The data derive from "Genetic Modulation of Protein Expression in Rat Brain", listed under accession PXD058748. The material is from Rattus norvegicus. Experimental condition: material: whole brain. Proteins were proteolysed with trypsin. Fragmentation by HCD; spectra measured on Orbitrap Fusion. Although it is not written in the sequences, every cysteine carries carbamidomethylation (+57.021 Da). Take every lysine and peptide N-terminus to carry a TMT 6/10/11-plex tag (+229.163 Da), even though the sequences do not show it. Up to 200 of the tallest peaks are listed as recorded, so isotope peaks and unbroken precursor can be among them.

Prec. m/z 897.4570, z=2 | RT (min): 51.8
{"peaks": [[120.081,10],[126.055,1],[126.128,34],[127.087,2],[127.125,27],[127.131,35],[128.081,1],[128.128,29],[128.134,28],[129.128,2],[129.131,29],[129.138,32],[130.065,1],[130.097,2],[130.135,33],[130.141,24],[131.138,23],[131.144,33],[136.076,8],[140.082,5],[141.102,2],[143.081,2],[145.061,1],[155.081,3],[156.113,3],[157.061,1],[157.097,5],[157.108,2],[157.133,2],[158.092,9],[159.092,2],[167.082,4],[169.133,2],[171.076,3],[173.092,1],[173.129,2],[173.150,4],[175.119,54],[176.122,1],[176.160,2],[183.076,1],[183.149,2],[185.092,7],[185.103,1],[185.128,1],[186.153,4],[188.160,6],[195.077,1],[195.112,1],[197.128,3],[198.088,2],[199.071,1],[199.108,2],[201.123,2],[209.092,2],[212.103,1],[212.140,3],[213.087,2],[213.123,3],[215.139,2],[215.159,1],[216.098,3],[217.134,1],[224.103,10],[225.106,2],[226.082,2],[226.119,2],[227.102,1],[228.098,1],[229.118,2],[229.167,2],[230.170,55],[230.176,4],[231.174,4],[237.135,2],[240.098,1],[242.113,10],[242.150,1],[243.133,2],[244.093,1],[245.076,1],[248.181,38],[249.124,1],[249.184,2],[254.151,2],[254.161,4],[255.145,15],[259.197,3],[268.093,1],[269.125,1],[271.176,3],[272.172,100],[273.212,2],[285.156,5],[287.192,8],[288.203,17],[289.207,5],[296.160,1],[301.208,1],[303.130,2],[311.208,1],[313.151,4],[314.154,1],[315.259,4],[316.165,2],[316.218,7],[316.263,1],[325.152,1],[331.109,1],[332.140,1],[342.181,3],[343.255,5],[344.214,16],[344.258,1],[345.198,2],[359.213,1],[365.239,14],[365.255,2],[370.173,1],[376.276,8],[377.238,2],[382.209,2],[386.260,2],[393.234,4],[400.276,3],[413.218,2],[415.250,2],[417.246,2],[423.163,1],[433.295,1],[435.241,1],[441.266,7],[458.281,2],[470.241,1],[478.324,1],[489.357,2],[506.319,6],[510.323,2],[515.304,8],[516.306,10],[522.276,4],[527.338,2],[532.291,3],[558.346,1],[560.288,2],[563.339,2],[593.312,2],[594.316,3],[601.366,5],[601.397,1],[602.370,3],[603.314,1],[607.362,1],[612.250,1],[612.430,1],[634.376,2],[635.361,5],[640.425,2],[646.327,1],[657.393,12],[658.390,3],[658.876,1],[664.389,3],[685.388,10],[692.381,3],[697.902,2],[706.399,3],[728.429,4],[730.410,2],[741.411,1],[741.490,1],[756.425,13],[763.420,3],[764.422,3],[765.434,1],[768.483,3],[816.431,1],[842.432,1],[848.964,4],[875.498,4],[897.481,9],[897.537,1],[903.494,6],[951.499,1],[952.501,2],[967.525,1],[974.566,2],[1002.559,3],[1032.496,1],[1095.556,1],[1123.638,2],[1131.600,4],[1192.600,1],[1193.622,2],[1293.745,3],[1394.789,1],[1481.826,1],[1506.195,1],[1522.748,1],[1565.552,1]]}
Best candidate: GGPPFAFVEFEDPR 0.99
Explained intensity: 61%
Backbone bonds with an ion: 10 of 13
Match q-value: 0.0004
Protein match: Serine/arginine-rich splicing factor 1 (Srsf1, A0A8I6GMR8)
Residues: 52-65
Species: Rattus norvegicus
Neutral mass: 1792.899 Da
Fragment matches: 272.172 y2, 230.170 whole tag, 175.119 y1, 127.131 reporter, 126.128 reporter, 130.135 reporter, 131.144 reporter, 129.138 reporter, 129.131 reporter, 128.128 reporter, 128.134 reporter, 127.125 reporter, 130.141 reporter, 131.138 reporter, 344.214 b2, 255.145 y2-NH3, 756.425 b6, 657.393 a5, 685.388 b5, 120.081 imm F, 158.092 y1-NH3, 287.192 b1, 316.218 a2, 441.266 b3, 903.494 b7, 231.174 whole tag isotope, 254.161 y2-H2O, 728.429 a6, 1131.600 b9, 875.498 a7, 259.197 a1, 1002.559 b8, 342.181 internal PPF, 316.165 internal PFA, 413.218 internal PPFA, 560.288 internal PPFAF, 157.108 y1-H2O, 129.128 reporter, 974.566 a8, 1522.748 b12, 370.173 y3-NH3, 176.122 y1 isotope